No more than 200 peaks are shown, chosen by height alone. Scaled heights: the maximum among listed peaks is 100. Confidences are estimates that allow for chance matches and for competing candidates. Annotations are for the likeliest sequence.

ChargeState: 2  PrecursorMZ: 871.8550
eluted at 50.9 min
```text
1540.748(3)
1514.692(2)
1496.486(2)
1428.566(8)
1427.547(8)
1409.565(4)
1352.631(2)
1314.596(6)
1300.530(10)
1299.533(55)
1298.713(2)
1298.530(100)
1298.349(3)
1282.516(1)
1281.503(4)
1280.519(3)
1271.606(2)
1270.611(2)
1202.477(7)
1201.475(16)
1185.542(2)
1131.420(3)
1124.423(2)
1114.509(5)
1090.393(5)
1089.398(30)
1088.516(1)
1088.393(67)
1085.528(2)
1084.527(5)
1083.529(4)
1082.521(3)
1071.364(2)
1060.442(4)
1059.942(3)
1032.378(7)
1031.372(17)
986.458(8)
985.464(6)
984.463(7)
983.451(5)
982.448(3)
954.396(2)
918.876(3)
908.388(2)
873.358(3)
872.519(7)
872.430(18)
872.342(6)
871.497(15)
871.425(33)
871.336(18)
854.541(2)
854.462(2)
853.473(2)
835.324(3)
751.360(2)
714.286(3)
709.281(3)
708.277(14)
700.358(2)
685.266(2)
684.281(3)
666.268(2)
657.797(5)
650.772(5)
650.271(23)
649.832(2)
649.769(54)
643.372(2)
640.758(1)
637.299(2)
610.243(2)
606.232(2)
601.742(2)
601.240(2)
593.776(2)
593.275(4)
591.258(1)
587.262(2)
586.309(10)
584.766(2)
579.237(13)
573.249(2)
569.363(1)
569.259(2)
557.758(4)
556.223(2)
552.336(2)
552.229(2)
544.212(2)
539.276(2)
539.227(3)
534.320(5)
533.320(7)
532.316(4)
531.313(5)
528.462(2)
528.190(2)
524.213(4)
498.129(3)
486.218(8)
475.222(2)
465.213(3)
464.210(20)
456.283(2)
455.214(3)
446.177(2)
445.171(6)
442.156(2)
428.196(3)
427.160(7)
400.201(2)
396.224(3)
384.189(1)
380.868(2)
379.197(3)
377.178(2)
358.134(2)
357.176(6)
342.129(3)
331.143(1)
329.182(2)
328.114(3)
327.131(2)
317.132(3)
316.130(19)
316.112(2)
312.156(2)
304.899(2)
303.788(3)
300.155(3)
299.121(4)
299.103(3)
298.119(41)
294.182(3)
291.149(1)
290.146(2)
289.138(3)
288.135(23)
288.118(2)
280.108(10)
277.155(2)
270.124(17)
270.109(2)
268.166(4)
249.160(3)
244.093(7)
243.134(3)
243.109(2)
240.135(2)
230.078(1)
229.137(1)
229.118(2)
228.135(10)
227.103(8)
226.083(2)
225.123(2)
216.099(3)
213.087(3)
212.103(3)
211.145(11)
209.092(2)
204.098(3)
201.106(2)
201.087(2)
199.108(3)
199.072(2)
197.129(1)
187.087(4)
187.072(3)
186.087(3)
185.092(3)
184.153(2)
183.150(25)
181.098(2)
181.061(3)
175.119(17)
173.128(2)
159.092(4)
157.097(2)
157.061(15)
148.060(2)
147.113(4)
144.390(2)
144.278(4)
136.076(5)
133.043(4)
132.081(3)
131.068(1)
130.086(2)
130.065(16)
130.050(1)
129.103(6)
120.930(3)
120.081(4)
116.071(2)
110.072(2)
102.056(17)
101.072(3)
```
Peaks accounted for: 175.119 = y1 +R, 290.146 = y2 +D, 377.178 = y3 +S, 464.210 = y4 +S, 579.237 = y5 +D, 708.277 = y6 +E, 1031.372 = y8 +C[Carbamidomethyl]Y, 1088.393 = y9 +G, 1201.475 = y10 +L, 601.240 = y10^2, 1298.530 = y11 +P, 649.769 = y11^2, 714.286 = y12^2 +E, 316.130 = b2 +EW, 445.171 = b3 +E, 1071.364 = y9-NH3, 1280.519 = y11-H2O, 1281.503 = y11-NH3, 640.758 = y11-H2O^2, 1409.565 = y12-H2O, 298.119 = b2-H2O, 427.160 = b3-H2O, 524.213 = b4-H2O, 637.299 = b5-H2O, 102.056 = a1, 288.135 = a2, 183.150 = int PL-CO, 199.108 = int EP-CO, 209.092 = int EP-H2O, 211.145 = int PL, 227.103 = int EP, 268.166 = int PLG, 331.143 = int LGC[Carbamidomethyl], 428.196 = int PLGC[Carbamidomethyl], 591.258 = int PLGC[Carbamidomethyl]Y, 133.043 = imm. C(cam), 136.076 = imm. Y, 159.092 = imm. W, 184.153 = int PL-CO isotope, 289.138 = a2 isotope, 299.121 = b2-H2O isotope, 317.132 = b2 isotope, 446.177 = b3 isotope, 465.213 = y4 isotope, 601.742 = y10^2 isotope, 650.271 = y11^2 isotope, 650.772 = y11^2 2nd isotope, 709.281 = y6 isotope, 1032.378 = y8 isotope, 1089.398 = y9 isotope, 1090.393 = y9 2nd isotope, 1202.477 = y10 isotope, 1282.516 = y11-NH3 isotope, 1299.533 = y11 isotope, 1300.530 = y11 2nd isotope
Best hit: EWEPLGC[Carbamidomethyl]YEDSSDR (0.99)
Modified residues: carbamidomethylation on C7 | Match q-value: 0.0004 | Residues whose order the peaks leave open: E1-W2, C7-Y8

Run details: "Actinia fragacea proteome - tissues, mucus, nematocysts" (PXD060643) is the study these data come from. Source species: Actinia fragacea. Sample conditions: extract: SDT buffer protein extract, trypsin digest. Proteins were digested with trypsin. Fragmentation: HCD; instrument: Q Exactive HF.